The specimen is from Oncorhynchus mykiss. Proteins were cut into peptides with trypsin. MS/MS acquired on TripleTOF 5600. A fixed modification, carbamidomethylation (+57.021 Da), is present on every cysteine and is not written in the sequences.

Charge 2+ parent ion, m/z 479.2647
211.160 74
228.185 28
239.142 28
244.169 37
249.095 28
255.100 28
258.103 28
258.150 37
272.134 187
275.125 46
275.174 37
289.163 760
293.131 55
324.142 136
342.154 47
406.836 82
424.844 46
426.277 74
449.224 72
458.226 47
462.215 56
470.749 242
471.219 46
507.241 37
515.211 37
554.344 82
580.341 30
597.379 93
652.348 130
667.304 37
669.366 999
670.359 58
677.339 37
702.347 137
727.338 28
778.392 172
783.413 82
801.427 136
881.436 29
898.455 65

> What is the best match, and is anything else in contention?
RVGIQDNR
How sure: 99%

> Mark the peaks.
289.16 is y2; 702.35 is y6; 801.43 is y7; 426.28 is b4; 554.34 is b5; 669.37 is b6; 783.41 is b7; 272.13 is y2-NH3; 515.21 is y4-NH3; 652.35 is b6-NH3; 228.19 is a2; 470.75 is prec-NH3++; 471.22 is internal-IQDN

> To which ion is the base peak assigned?
What appears at m/z 669.366 is b6, namely the first 6 residues (RVGIQD), charge 1+.